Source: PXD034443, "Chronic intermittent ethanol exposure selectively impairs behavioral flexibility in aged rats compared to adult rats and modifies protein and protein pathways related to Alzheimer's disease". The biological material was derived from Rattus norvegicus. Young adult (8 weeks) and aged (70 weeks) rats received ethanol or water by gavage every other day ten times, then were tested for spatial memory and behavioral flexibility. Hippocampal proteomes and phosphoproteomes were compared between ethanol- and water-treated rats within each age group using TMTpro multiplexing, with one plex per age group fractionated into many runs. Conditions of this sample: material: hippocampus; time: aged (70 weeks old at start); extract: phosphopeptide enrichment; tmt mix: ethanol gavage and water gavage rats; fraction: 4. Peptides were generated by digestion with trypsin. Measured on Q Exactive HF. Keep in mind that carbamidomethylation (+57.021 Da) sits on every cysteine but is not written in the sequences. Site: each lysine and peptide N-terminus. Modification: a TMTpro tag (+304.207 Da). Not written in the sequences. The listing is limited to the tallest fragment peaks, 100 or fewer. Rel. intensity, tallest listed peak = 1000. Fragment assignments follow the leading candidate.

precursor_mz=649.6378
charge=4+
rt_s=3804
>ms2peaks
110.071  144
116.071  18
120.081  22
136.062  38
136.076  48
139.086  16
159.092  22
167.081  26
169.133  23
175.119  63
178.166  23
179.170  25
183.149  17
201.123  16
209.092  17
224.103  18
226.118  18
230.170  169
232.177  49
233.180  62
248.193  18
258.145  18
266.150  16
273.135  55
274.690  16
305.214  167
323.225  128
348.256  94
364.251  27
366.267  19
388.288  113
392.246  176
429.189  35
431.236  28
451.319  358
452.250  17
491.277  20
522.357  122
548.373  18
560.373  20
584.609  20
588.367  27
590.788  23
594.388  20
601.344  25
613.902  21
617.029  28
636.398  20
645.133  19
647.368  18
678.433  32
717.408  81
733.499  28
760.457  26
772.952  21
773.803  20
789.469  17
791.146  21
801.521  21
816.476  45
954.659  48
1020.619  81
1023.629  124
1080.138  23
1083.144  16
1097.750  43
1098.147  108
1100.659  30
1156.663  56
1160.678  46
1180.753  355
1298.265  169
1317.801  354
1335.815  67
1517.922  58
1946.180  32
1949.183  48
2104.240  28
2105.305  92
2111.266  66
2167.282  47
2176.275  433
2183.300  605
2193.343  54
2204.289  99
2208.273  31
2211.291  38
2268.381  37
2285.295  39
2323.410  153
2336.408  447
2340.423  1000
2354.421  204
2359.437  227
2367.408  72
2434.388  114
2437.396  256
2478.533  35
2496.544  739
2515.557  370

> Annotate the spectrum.
451.319  y1+
522.357  y2+
954.659  y3+
1180.753  y5+
2204.289  y11+
392.246  b1+
588.367  b3+
717.408  b4+
816.476  b5+
1317.801  b7-H3PO4+
364.251  a1+
560.373  a3+
645.133  precursor-H2O++++
1298.265  precursor++
305.214  intact tag

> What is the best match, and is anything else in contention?
  SPVEVKS(ph)PEKAK | confident

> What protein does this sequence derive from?
Neurofilament heavy polypeptide (Nefh, P16884), residues 756 to 767.

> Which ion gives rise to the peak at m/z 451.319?
m/z 451.319 is labelled y1+, which refers to the last residue (K), charge 1+.

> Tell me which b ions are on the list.
b1, b3, b4 and b5.